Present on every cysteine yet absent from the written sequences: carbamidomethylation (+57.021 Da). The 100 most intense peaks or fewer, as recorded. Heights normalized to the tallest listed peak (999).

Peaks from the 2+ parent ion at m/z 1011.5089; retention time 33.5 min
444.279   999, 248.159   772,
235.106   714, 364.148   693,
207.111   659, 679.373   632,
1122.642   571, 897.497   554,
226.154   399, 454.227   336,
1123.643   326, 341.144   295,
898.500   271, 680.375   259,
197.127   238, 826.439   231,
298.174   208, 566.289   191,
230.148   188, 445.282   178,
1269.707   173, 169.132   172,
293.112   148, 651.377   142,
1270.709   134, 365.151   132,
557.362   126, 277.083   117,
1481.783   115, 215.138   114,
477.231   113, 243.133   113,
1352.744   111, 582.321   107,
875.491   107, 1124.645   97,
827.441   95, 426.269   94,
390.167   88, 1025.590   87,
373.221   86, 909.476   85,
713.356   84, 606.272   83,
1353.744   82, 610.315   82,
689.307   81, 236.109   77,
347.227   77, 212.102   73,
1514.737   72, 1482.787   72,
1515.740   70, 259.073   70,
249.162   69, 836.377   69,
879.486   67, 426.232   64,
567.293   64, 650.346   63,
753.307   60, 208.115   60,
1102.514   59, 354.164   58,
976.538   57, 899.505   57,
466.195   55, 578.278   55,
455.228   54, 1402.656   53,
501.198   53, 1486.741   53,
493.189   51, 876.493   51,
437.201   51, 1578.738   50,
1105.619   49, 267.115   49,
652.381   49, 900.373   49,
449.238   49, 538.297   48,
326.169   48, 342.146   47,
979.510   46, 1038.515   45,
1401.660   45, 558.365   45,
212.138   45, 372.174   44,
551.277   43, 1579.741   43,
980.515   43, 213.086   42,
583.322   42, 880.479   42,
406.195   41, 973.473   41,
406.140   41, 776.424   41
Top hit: AYEIEM[Oxidation]FPKPNELPVTK - 99%
Calculated monoisotopic mass: 2021.0180 Da
Matched intensity: 87%
Bonds covered: 12 of 16
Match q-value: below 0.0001
From protein: Zoocin A peptidase family M23 (Fjoh_0119, A5FNQ4)
Protein's organism: Flavobacterium johnsoniae
Residues whose order the peaks leave open: A1-Y2, P10-E12, T16-K17
Marked peaks: 169.13 [internal PV-CO] | 197.13 [internal PV] | 207.11 [a2] | 208.12 [a2+i] | 212.10 [internal PN] | 215.14 [internal EI-CO] | 226.15 [internal PK] | 230.15 [y2-H2O] | 235.11 [b2] | 236.11 [b2+i] | 243.13 [internal EI] | 248.16 [y2] | 249.16 [y2+i] | 259.07 [internal EM[Oxidation]-H2O] | 277.08 [internal EM[Oxidation]] | 293.11 [internal YE] | 298.17 [internal PVT] | 341.14 [internal PNE] | 342.15 [internal PNE+i] | 347.23 [y3] | 354.16 [internal EIE-H2O] | 364.15 [b3] | 365.15 [b3+i] | 372.17 [internal EIE] | 373.22 [internal FPK] | 390.17 [internal IEM[Oxidation]] | 406.20 [internal YEI] | 426.27 [y4-H2O] | 444.28 [y4] | 445.28 [y4+i] | 449.24 [a4] | 454.23 [internal PNEL] | 455.23 [internal PNEL+i] | 477.23 [b4] | 551.28 [internal PNELP] | 557.36 [y5] | 558.37 [y5+i] | 566.29 [internal PKPNE] | 567.29 [internal PKPNE+i] | 578.28 [a5] | 606.27 [b5] | 650.35 [internal PNELPV] | 679.37 [internal PKPNEL] | 680.38 [internal PKPNEL+i] | 689.31 [b6-CH4SO] | 753.31 [b6] | 836.38 [b7-CH4SO] | 879.49 [y8-H2O] | 880.48 [y8-NH3] | 897.50 [y8] | 898.50 [y8+i] | 899.51 [y8+2i] | 900.37 [b7] | 979.51 [p-CH4SO^2] | 1025.59 [y9] | 1105.62 [y10-NH3] | 1122.64 [y10] | 1123.64 [y10+i] | 1124.65 [y10+2i] | 1269.71 [y11] | 1270.71 [y11+i] | 1352.74 [y12-CH4SO] | 1353.74 [y12-CH4SO+i] | 1401.66 [b12-CH4SO] | 1402.66 [b12-CH4SO+i] | 1481.78 [y13-CH4SO] | 1482.79 [y13-CH4SO+i] | 1514.74 [b13-CH4SO] | 1515.74 [b13-CH4SO+i] | 1578.74 [b13] | 1579.74 [b13+i]

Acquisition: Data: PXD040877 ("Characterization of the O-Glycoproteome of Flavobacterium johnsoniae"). The sample analysed here came from Flavobacterium johnsoniae UW101. Conditions of this sample: strain: UW101; material: soluble fraction; extract: SDS-PAGE gel bands, trypsin digest. enzyme=trypsin. Mass spectrometer used: Orbitrap Fusion Lumos.